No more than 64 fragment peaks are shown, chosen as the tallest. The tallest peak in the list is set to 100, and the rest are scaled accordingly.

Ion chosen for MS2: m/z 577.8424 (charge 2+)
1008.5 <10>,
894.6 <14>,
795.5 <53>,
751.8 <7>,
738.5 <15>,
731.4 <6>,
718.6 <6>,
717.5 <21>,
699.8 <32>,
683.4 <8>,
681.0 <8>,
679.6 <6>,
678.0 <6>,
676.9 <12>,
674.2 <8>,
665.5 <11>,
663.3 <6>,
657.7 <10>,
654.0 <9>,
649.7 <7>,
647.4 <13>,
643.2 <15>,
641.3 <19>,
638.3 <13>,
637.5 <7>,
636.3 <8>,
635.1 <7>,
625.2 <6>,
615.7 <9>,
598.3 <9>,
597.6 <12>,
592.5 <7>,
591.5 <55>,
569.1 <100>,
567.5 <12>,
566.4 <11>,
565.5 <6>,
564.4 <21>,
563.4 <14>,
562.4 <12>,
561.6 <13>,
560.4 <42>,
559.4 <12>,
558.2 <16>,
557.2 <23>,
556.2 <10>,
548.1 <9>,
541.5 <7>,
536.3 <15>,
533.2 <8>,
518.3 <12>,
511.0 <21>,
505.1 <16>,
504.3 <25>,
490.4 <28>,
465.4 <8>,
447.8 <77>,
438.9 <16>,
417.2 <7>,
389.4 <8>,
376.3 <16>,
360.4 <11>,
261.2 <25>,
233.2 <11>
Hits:
1. FLVGFTNK(+229.16), probability 99%
Chemical formula: C53[13C]4H88N11[15N]O13 | Calculated monoisotopic mass: 1153.6698 Da | Error: +0.4 ppm | Explained intensity: 49% | Bonds covered: 7 of 7 | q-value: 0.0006 | Source protein: Translocon-associated protein subunit alpha (Ssr1, Q9CY50) | Precursor neutral mass: 1153.670 Da
Fragment assignments: 376.3 (y1 +K(+229.16)) | 490.4 (y2 +N) | 591.5 (y3 +T) | 738.5 (y4 +F) | 795.5 (y5 +G) | 894.6 (y6 +V) | 447.8 (y6^2+) | 504.3 (y7^2+ +L) | 261.2 (b2 +FL) | 360.4 (b3 +V) | 417.2 (b4 +G) | 564.4 (b5 +F) | 665.5 (b6 +T) | 647.4 (b6-H2O) | 233.2 (a2) | 536.3 (a5) | 569.1 (p-H2O^2+) | 565.5 (b5 isotope) | 592.5 (y3 isotope)

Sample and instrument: The sample analysed here came from Mus musculus. Conditions of this sample: strain: RAW 264.7; material: macrophage cells; extract: streptavidin enrichment of probe-crosslinked proteins. Peptides were generated by digestion with trypsin. Acquired with CID fragmentation. The fragment scans are low resolution (about ±0.5 m/z).